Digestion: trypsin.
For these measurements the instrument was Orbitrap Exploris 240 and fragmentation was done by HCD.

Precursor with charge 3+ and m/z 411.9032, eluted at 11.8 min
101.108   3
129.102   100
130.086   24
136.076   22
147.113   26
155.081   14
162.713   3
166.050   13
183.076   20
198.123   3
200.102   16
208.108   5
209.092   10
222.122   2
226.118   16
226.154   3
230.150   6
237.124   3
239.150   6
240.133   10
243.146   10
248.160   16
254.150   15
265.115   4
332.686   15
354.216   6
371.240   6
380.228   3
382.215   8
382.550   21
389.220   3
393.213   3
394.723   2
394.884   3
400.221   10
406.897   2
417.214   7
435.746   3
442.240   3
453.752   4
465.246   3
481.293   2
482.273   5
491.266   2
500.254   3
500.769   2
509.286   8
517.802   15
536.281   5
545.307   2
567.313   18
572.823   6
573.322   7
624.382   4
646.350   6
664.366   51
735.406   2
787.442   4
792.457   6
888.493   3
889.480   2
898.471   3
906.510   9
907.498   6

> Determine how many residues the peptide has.
The peptide is 11 residues long.

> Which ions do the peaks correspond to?
129.102 is y1-18, 664.366 is y6, 147.113 is y1, 130.086 is y1-17, 136.076 is imm. Y, 183.076 is b2-17, 567.313 is y5, 200.102 is b2, 248.160 is y2, 332.686 is y6^2+, 517.802 is y9^2+, 254.150 is PGV internal, 155.081 is PG internal, 243.146 is KN internal, 906.510 is y8, 509.286 is y9-17^2+, 417.214 is PGVY internal, 573.322 is y10-17^2+, 792.457 is y7, 646.350 is y6-18, 371.240 is KNK internal, 230.150 is y2-18, 572.823 is y10-18^2+, 453.752 is y8^2+, 265.115 is YT internal, 226.154 is KP internal, 888.493 is y8-18, 442.240 is b4, 393.213 is y3-18, 101.108 is imm. K, 237.124 is YT-28 internal, 889.480 is y8-17

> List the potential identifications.
1. AQKNKPGVYTK (prob. 0.99)

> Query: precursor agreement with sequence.
Theoretical m/z 411.9032; mass error 0.0 ppm.